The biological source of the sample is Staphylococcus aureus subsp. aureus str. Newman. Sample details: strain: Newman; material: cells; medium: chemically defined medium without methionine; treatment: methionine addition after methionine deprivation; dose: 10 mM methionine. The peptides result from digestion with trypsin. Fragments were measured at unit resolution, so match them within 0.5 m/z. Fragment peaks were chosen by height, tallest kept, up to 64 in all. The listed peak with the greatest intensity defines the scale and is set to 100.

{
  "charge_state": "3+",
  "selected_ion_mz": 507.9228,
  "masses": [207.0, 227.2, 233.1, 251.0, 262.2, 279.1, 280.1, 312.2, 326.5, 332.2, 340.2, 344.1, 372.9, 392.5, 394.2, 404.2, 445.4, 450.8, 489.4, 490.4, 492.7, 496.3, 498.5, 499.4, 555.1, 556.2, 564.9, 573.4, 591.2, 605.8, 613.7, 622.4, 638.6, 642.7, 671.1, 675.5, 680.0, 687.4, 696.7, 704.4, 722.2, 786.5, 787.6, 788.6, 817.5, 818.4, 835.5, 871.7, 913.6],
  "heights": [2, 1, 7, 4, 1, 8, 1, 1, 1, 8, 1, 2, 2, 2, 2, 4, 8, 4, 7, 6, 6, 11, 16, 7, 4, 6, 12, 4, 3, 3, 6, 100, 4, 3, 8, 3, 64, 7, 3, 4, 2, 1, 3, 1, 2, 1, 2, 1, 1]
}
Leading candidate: YDDEKALNQLGQK
How sure: very strong
Theoretical neutral mass: 1520.7471 Da | Matched intensity: 61% | Bond coverage: 7 of 12 | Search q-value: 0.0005 | Taxon: Staphylococcus aureus | Order not shown by the fragments: E4-L7, G11-K13
Annotation: a2+ (251.0), b2+ (279.1), y3+ (332.2), y4+ (445.4), y10++ (564.9), y5+ (573.4), y11++ (622.4), y12++ (680.0), y6+ (687.4), b6-H2O+ (704.4)